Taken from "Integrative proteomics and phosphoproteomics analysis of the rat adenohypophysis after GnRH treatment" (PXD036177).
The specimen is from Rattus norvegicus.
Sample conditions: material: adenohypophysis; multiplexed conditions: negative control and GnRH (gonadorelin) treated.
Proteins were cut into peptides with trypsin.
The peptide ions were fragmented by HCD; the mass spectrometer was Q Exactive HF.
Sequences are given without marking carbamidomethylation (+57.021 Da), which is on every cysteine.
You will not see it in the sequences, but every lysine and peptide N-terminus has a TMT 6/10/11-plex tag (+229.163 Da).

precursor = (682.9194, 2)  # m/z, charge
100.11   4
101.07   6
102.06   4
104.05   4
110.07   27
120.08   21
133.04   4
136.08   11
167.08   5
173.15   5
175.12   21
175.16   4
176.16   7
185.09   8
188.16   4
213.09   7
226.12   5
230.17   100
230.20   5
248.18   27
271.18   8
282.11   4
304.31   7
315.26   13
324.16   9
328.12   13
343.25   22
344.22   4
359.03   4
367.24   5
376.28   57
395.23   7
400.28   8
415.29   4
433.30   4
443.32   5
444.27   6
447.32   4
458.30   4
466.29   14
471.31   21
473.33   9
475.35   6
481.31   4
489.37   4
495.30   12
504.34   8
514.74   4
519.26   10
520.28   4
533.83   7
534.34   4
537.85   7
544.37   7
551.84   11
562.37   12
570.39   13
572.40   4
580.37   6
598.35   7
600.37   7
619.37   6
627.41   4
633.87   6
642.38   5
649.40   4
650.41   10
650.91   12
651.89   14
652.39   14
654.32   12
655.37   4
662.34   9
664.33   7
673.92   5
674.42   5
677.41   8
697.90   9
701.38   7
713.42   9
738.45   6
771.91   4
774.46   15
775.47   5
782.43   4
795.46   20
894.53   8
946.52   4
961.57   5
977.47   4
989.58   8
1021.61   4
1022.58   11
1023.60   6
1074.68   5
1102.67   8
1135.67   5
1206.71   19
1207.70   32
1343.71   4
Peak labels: 230.17 cleaved tag, 376.28 y1, 343.25 b1, 120.08 imm(F), 471.31 b3, 795.46 y6, 570.39 b4, 315.26 a1, 1022.58 y9, 989.58 b9, 894.53 y7, 400.28 b2, 738.45 y5, 580.37 y3, 674.42 precursor-NH3(2+), 673.92 precursor-H2O(2+), 443.32 a3, 627.41 b5
Suggested sequence: LGAVGGTGFK - 99%
PTMs: only the fixed ones | Precursor error: +1.0 ppm | Intensity explained: 34% | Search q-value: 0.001 | Neutral mass: 1363.824 Da | Order not fixed by the main ion series: G6-T7, G8-F9